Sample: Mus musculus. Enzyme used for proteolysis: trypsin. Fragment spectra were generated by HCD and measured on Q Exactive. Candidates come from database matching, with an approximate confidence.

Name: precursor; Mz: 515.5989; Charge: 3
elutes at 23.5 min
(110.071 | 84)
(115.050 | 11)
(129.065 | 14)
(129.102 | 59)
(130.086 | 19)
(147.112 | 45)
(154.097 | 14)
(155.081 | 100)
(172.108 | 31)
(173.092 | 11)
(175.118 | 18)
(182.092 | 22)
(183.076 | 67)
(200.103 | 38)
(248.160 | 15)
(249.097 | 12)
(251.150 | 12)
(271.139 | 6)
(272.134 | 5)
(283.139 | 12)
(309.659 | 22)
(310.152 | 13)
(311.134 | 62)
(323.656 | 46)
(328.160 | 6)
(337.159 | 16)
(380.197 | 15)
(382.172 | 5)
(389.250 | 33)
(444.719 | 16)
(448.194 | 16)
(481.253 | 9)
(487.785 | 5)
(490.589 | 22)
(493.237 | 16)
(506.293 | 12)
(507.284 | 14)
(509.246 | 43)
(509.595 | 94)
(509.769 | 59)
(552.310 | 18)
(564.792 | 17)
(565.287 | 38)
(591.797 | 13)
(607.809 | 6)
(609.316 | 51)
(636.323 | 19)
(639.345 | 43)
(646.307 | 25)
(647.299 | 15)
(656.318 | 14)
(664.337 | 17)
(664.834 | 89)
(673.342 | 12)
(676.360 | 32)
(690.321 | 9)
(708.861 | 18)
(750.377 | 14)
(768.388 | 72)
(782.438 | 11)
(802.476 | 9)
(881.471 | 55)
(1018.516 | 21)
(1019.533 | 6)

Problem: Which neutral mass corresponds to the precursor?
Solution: 1543.775 Da, calculated as (m/z − 1.00728) × 3.

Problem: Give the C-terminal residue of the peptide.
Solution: Lysine (K).

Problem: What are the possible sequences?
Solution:
- QAQAQHLESYK[+114.0429]K - confident

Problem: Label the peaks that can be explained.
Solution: 110.071 is Imm-H, 129.102 is y1-H2O, 130.086 is y1-NH3, 147.112 is y1, 172.108 is a2, 182.092 is b2-H2O, 183.076 is b2-NH3, 200.103 is b2, 251.150 is int(HL), 271.139 is int(AQA), 310.152 is b3-H2O, 311.134 is b3-NH3, 323.656 is b6-H2O++, 328.160 is b3, 337.159 is int(AQH), 380.197 is b7-H2O++, 382.172 is b4-NH3, 389.250 is y2, 444.719 is b8-H2O++, 493.237 is int(SYK[+114.0429]), 509.246 is b5-H2O, 509.595 is prec-H2O+++, 509.769 is y7++, 552.310 is y3, 564.792 is y8-H2O++, 565.287 is y8-NH3++, 609.316 is y9++, 639.345 is y4, 646.307 is b6-H2O, 664.337 is y10-H2O++, 664.834 is y10-NH3++, 673.342 is y10++, 708.861 is y11++, 750.377 is y5-H2O, 768.388 is y5, 881.471 is y6